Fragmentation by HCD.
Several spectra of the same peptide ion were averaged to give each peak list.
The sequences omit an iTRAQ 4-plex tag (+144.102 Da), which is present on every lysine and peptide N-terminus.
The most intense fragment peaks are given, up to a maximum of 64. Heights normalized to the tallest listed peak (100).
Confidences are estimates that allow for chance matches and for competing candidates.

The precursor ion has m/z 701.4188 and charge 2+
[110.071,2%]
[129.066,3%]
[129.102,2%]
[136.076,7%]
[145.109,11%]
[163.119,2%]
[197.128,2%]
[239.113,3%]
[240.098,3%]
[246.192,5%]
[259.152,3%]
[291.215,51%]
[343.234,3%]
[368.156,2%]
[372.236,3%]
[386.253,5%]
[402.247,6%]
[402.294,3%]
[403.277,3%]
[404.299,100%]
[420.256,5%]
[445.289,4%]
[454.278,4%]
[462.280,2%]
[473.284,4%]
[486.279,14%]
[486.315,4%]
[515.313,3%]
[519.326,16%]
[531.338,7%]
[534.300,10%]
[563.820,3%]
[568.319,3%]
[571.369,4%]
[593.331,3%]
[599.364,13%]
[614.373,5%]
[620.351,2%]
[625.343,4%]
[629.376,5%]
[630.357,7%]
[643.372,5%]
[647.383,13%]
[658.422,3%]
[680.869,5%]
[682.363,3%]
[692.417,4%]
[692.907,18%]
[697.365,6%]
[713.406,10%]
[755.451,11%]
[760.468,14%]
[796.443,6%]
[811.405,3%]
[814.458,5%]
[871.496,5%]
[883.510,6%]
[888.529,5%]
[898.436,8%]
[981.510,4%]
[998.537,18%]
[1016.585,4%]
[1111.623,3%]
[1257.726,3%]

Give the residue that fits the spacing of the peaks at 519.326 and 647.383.
The spacing comes out at 128.057. That corresponds to glutamine (Q), residue mass 128.059.

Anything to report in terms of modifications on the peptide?
None to report.

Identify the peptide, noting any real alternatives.
LQQQLQDIK (0.99)

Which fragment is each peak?
cleaved tag: 145.109
y1: 291.215
b2: 386.253
y2: 404.299
a3: 486.315
y3: 519.326
y8-H2O^2: 563.820
b4-NH3: 625.343
y4-H2O: 629.376
y4-NH3: 630.357
y4: 647.383
precursor-H2O^2: 692.417
precursor-NH3^2: 692.907
b5: 755.451
y5: 760.468
y6-NH3: 871.496
b6: 883.510
y6: 888.529
b7-NH3: 981.510
b7: 998.537
y7: 1016.585
b8: 1111.623